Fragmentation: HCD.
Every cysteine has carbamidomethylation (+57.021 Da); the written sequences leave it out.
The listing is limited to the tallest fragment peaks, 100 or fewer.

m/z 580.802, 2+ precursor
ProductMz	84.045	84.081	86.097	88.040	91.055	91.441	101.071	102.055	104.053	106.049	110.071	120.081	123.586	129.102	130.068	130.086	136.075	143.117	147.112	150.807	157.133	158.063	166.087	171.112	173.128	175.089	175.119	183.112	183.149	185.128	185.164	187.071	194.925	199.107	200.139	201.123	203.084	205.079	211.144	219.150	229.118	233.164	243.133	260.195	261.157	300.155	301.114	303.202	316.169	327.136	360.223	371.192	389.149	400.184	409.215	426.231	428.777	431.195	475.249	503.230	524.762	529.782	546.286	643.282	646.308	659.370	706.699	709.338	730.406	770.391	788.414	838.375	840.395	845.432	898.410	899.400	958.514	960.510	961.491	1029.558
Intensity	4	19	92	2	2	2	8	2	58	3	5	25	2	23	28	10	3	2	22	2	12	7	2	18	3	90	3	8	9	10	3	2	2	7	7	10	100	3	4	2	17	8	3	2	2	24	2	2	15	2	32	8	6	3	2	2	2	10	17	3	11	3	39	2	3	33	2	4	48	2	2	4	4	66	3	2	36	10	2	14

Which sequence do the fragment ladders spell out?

The neutral mass of the precursor (m/z 580.802, 2+) is 1159.589 Da.

y-ion ladder, read starting at the C-terminus, from H2O plus a proton (19.018):
y1 147.112: +128.094 = K
y 303.202: +156.090 = a mass that would fit R, or G + V
y 360.223: +57.021 = G
y 475.249: +115.026 = D
y 546.286: +71.037 = A
y 659.370: +113.084 = L/I
y 730.406: +71.036 = A
y 845.432: +115.026 = D
y 958.514: +113.082 = L/I
y 1029.558: +71.044 = A
MH+ exceeds the last y ion by 131.04, corresponding to M

b series | from N-terminus | start H+ (1.007):
b2 203.084: +202.077 = a mass that would fit A + M, or D + S, or T + T
b3 316.169: +113.085 = L/I
b4 431.195: +115.026 = D

Together the steps give MALDALADG{156.090}K, with each open stretch written as its mass. I and L are not distinguished.

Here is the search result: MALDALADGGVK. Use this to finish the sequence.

GV accounts for the 156.090 gap (calc. 156.090).
The peptide's calculated mass is 1159.591 Da.

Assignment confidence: 99%
Peak identities: 203.084 (b2) | 86.097 (imm. L/I) | 175.089 (a2) | 845.432 (y9) | 104.053 (imm. M) | 730.406 (y8) | 546.286 (y6) | 958.514 (y10) | 659.370 (y7) | 360.223 (y4) | 300.155 (internal-ALD) | 129.102 (y1-H2O) | 147.112 (y1) | 84.081 (imm. K-NH3) | 229.118 (internal-LD) | 475.249 (y5) | 316.169 (b3) | 1029.558 (y11) | 157.133 (internal-AL-CO) | 130.086 (y1-NH3) | 431.195 (b4) | 185.128 (internal-AL) | 201.123 (internal-LD-CO) | 371.192 (internal-ALDA) | 840.395 (b9-H2O) | 303.202 (y3) | 187.071 (internal-DA) | 301.114 (internal-ADGG) | 88.040 (imm. D)